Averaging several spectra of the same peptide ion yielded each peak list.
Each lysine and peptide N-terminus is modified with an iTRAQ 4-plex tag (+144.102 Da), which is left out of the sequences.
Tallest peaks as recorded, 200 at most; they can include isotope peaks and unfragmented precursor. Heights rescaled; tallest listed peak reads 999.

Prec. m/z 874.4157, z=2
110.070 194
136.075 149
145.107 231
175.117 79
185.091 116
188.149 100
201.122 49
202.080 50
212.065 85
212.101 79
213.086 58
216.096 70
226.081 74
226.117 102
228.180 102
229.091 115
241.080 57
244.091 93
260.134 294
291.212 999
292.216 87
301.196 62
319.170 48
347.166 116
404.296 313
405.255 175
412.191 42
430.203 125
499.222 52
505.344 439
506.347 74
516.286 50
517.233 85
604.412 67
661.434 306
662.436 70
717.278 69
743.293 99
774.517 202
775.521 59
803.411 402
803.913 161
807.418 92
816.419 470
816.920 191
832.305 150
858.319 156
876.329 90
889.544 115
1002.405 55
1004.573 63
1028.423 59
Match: DST[Phospho]SEDDIGVTIK
How sure: tentative
Alternatives: DSTS[Phospho]EDDIGVTIK (tentative)
Same sequence; the site is what is uncertain.
Source protein: Proliferating cell nuclear antigen 1 (PCNA1, P61074)
Organism: Plasmodium falciparum
Peak assignments under the best match:
y1 291.212
y3 505.344
y2 404.296
y5 661.434
b1 260.134
whole tag 145.107
y6 774.517
b3-H3PO4 430.203
b2 347.166
y7 889.544
b7-H3PO4 876.329
y1 M+1 292.216
b4-H3PO4 517.233
y3 M+1 506.347
y5 M+1 662.436
y4 604.412
y8 1004.573
y6 M+1 775.521
VT internal 201.122
a2 319.170

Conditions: Taxon: Plasmodium falciparum. Fragment ions were generated by HCD.